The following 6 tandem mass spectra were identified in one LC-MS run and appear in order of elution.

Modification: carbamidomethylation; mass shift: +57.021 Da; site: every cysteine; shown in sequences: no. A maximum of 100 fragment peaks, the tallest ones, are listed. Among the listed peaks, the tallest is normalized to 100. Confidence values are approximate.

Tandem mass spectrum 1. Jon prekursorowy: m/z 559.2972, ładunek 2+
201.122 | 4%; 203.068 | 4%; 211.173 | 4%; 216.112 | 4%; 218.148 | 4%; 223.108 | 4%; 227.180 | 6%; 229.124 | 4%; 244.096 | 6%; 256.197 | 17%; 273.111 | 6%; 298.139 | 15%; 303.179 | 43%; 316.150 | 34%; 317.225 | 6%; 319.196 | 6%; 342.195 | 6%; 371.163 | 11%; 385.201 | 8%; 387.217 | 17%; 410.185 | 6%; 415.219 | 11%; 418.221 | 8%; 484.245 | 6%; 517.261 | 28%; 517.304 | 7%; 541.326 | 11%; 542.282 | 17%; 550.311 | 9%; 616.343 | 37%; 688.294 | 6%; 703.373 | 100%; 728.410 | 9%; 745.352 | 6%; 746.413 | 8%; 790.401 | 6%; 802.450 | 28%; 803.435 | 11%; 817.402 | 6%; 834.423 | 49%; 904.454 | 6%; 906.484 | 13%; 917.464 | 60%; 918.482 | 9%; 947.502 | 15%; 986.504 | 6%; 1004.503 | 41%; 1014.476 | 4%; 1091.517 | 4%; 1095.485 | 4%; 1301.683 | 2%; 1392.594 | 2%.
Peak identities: {"b2": 201.122, "internal-SD": 203.068, "b3-H2O": 298.139, "y3": 303.179, "b3": 316.150, "b4": 415.219, "b5-H2O": 484.245, "y6": 616.343, "y7": 703.373, "y8": 802.450, "y9": 917.464, "y10": 1004.503}
Top hit: LSDVSVVDGAR
Posterior probability: 99%
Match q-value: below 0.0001

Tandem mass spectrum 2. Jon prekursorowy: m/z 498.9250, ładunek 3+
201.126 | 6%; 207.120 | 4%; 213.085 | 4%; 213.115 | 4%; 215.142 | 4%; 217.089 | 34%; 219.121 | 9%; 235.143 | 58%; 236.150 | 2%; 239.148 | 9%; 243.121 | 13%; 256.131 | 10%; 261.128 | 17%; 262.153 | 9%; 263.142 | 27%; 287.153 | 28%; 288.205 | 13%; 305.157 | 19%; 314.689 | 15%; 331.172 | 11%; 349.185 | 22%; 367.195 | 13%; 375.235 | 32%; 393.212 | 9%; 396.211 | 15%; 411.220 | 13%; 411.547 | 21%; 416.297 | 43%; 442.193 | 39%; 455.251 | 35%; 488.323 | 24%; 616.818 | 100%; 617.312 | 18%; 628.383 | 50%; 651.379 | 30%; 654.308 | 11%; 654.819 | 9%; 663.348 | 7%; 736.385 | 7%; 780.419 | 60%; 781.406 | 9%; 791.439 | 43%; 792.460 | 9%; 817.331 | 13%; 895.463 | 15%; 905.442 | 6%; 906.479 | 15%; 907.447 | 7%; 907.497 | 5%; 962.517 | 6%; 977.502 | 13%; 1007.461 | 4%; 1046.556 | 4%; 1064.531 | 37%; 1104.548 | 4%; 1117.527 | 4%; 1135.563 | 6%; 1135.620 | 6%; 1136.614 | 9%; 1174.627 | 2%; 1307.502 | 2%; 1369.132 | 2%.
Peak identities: {"a2": 235.143, "a2 13C": 236.150, "internal-PAS": 256.131, "b2": 263.142, "y5²⁺": 314.689, "y11³⁺": 411.547, "y3": 416.297, "internal-PASAD": 442.193, "y11²⁺": 616.818, "y5": 628.383, "y6": 791.439, "y7": 906.479, "y8": 977.502, "y9": 1064.531, "y10": 1135.563}
Top hit: VYPASADYPDLRK
Posterior probability: 99%
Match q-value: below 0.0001

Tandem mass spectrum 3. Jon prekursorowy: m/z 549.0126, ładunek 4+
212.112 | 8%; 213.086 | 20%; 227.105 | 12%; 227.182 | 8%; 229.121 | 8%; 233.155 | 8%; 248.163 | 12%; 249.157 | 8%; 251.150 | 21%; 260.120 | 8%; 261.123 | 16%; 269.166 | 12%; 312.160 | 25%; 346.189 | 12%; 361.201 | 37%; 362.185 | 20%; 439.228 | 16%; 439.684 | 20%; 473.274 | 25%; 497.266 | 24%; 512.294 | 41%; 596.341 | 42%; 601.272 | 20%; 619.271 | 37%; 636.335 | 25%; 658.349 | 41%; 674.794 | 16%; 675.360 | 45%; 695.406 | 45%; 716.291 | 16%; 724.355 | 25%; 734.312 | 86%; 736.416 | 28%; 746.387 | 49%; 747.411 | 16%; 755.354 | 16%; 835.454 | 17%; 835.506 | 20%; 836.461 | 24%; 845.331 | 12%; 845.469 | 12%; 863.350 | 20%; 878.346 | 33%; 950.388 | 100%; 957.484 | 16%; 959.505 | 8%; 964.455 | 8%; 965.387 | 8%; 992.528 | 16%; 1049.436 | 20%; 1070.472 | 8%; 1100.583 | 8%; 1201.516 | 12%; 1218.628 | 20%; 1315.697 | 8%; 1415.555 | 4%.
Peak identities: {"y11³⁺": 439.228, "b7²⁺": 439.684, "y4": 512.294, "y11²⁺": 658.349, "b11²⁺": 674.794, "y5": 675.360, "y6": 746.387, "y7": 845.469, "b7": 878.346, "y8": 992.528, "b10": 1201.516, "y10": 1218.628, "y11": 1315.697}
Top hit: MQQHSHEPPEFVAYSHLR
Posterior probability: 90%
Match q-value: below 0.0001

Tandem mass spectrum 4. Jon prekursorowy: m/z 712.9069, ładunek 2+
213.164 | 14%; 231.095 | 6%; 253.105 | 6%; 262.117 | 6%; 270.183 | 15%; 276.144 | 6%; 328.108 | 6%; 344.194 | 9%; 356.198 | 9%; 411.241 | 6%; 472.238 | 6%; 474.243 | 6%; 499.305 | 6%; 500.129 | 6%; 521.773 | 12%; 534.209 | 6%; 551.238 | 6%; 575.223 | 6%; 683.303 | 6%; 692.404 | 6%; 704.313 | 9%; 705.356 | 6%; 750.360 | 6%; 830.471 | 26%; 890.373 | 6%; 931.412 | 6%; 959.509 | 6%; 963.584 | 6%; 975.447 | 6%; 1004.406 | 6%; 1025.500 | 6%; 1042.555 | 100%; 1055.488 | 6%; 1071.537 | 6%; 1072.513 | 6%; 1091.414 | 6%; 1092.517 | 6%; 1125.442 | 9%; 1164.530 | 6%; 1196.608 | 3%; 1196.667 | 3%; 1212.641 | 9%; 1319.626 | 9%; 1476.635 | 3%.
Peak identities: {"b2": 213.164, "b3": 270.183, "y9²⁺": 521.773, "y7": 830.471, "y9": 1042.555, "y11": 1212.641}
Top hit: LVGIPDDIIEKGR
Posterior probability: 90%
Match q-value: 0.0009

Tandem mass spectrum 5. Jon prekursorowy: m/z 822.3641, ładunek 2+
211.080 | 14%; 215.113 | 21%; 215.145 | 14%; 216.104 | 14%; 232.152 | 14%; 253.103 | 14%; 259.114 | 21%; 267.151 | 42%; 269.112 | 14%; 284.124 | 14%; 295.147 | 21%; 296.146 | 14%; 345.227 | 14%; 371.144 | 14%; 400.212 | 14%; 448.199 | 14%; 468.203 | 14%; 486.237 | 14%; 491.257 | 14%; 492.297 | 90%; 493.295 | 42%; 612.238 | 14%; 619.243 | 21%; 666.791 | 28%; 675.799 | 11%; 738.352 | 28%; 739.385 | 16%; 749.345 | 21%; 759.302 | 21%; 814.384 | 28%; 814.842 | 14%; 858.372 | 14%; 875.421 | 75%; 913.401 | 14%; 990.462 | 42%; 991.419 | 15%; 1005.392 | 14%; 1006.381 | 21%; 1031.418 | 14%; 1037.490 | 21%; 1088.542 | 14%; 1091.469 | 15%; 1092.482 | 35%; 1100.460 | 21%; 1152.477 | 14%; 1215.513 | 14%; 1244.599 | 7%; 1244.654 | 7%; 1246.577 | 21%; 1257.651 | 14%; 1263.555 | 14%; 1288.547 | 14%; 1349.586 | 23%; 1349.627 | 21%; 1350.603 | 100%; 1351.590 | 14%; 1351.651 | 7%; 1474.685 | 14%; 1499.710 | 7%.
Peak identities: {"y2-NH3": 215.113, "a2": 267.151, "b2": 295.147, "y3": 345.227, "y4": 492.297, "y12-NH3²⁺": 666.791, "y6": 738.352, "y7": 875.421, "y8": 990.462, "y12": 1349.586}
Top hit: FFSGNTDHMDFLGR
Posterior probability: 90%
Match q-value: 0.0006

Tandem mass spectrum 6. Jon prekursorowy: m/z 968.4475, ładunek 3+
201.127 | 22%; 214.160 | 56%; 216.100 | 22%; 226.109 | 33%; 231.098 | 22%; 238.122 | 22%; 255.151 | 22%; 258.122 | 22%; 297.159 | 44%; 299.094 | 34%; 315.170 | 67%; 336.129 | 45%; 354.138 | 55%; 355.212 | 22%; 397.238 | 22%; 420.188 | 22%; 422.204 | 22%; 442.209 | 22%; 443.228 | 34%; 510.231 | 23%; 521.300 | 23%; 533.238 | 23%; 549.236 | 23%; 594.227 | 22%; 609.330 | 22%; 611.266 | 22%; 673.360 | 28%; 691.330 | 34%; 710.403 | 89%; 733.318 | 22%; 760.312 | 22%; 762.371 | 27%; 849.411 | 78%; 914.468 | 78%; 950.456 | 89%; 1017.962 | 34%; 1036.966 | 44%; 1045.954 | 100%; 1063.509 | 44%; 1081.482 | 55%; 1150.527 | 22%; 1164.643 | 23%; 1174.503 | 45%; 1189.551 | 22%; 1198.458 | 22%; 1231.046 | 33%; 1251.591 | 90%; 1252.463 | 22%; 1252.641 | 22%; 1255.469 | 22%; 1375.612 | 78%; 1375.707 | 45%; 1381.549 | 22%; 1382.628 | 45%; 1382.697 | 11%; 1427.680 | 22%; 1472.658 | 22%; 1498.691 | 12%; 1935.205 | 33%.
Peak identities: {"b2": 216.100, "b3-H2O": 297.159, "b3": 315.170, "b4": 443.228, "y7": 762.371, "y8": 849.411, "y9": 950.456, "y20-H2O²⁺": 1036.966, "y20²⁺": 1045.954, "y21²⁺": 1081.482, "y22²⁺": 1174.503, "y23²⁺": 1231.046}
Top hit: NTVQIWAGPSGYSCMTSLTSGSAEDRK
Posterior probability: 90%
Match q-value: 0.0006

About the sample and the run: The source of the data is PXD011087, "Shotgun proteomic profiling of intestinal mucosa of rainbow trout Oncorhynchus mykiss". Sample from Oncorhynchus mykiss. Rainbow trout were bath-exposed to Yersinia ruckeri biotype 1 (CSF007-82) or biotype 2 (A7959-11), or mock-exposed to sterile broth, and the posterior intestinal mucosa was sampled to profile proteome changes. Pools of three fish form three biological replicates per group; these runs are the information-dependent acquisition runs at 3 days post exposure. Sample conditions: material: posterior intestinal mucosa; treatment: Yersinia ruckeri biotype 1 (CSF007-82) bath exposure; time: 3 days post exposure; extract: FASP tryptic digest. Digested with trypsin. Instrument: TripleTOF 5600.